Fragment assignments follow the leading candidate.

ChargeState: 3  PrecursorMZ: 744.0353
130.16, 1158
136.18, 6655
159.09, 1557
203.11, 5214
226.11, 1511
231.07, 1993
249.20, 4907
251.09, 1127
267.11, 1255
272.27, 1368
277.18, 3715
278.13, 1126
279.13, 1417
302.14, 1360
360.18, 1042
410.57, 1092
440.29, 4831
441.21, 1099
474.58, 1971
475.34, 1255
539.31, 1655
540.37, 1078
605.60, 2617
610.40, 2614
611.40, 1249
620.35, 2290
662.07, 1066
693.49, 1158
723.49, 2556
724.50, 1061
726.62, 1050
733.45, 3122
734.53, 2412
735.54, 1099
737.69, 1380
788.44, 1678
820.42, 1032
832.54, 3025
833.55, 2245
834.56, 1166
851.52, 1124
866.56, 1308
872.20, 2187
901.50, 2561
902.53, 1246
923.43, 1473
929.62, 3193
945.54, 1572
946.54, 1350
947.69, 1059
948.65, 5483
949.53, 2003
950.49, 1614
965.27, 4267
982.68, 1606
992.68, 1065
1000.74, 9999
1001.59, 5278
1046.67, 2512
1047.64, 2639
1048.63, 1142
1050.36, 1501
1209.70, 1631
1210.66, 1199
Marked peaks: nothing assigned
Likeliest peptide: no confident match
Observed mass: 2229.084 Da

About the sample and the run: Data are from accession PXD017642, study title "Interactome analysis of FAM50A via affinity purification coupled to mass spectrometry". Sample from Homo sapiens. The sample: strain: HEK-293T/17; material: cells, whole-cell extract; extract: streptavidin affinity purification, on-bead tryptic digest. The proteins were cleaved with trypsin. Acquisition details: instrument Orbitrap Fusion, fragmentation HCD. Fragment tolerance: 0.5 m/z.